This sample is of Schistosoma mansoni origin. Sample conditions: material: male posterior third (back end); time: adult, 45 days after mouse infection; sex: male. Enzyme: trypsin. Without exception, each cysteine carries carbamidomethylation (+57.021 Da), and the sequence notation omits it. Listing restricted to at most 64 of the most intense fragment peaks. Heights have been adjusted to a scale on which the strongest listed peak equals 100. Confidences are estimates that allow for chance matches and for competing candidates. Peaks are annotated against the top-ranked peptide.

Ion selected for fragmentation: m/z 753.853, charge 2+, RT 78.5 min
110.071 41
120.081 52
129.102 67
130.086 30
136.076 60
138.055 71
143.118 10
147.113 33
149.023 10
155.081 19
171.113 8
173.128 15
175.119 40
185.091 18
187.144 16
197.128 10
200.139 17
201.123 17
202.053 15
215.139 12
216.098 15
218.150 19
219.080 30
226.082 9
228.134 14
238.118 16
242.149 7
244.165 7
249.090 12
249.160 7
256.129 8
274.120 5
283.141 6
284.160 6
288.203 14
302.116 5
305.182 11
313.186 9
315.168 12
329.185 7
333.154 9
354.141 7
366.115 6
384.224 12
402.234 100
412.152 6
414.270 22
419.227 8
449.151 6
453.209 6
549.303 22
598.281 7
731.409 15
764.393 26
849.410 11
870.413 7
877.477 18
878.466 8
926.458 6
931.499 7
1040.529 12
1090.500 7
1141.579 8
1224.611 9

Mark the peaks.
y4 402.234 | y1-18 129.102 | immonium Y 136.076 | immonium F 120.081 | y1 147.113 | b2 219.080 | y1-17 130.086 | y7 764.393 | y5 549.303 | y2 218.150 | b2-64 155.081 | y8 877.477 | internal-PS 185.091 | y2-17 201.123 | y2-18 200.139 | internal-PSA-18 238.118 | internal-SQ 216.098 | internal-M(ox)T 249.090 | y4-18 384.224 | y3 305.182 | internal-PSA 256.129 | y10 1141.579 | internal-M(ox)TY 412.152 | b4-18 449.151 | b3 366.115 | b3-64 302.116

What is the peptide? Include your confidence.
AM(ox)M(ox)TYLSQFPSAK (99%)